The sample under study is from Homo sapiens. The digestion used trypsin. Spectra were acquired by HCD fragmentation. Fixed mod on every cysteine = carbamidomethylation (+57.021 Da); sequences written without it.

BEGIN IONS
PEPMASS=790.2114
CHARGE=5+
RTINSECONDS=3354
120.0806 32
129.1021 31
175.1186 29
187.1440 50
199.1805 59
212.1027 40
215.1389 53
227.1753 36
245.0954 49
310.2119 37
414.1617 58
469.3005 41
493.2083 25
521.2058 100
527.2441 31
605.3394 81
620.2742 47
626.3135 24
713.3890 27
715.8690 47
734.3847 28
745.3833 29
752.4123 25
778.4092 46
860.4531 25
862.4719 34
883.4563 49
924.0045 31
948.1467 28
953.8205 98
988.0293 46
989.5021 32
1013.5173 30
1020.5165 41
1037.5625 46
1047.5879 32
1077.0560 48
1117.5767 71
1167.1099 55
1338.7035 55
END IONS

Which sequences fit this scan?
LLLEPM[Oxidation]FEVPNSDIVCVEVDKEVVEGKKEPGYIR
Posterior probability: 99%

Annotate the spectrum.
175.1186 y1, 605.3394 y5, 734.3847 y6, 862.4719 y7, 1047.5879 y9, 752.4123 y13^2, 988.0293 y17^2, 1037.5625 y18^2, 1117.5767 y19^2, 745.3833 y19^3, 1167.1099 y20^2, 778.4092 y20^3, 883.4563 y23^3, 953.8205 y25^3, 227.1753 b2, 469.3005 b4, 713.3890 b6, 860.4531 b7, 989.5021 b8, 199.1805 a2, 212.1027 internal PN, 245.0954 internal PM[Oxidation], 414.1617 internal PNSD, 521.2058 internal EPM[Oxidation]F, 527.2441 internal PNSDI, 620.2742 internal PM[Oxidation]FEV, 626.3135 internal PNSDIV, 120.0806 F immonium

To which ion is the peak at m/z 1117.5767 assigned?
The m/z 1117.5767 peak is y19^2, meaning the last 19 residues (CVEVDKEVVEGKKEPGYIR), charge 2+.